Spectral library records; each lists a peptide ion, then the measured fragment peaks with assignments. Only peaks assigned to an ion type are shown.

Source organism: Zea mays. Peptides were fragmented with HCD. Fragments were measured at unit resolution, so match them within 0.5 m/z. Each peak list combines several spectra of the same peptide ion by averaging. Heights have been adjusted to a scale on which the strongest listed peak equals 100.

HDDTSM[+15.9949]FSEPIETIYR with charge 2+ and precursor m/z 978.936
158.1	13	y1-NH3+
175.2	34	y1+
235.2	14	b2-H2O+
253.2	69	b2+
338.3	20	y2+
350.2	17	b3-H2O+
368.2	29	b3+
451.3	25	y3+
469.4	34	b4+ or b8++
552.3	43	y4+
681.5	18	y5+
685.4	14	b6-H2O+
850.5	15	b7+
891.5	100	y7+
892.6	44	y7+ isotope
910.5	16	y15++
919.3	26	b8-H2O+
970.4	50	parent-H2O++
1020.6	26	y8+
1021.7	16	y8+ isotope
1066.6	26	b9+
1067.4	14	b9+ isotope
1107.7	46	y9+
1108.7	29	y9+ isotope
1254.8	42	y10+
1255.8	28	y10+ isotope
Estimated probability: 99%

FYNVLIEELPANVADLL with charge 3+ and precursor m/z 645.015
132.1	100	y1+
136.0	75	imm Y
245.2	44	y2+
283.1	98	a2+
311.1	35	b2+
425.2	81	b3+
426.2	21	b3+ isotope
524.2	36	b4+
637.4	67	b5+
750.5	44	b6+
751.3	17	b6+ isotope
Estimated probability: 99%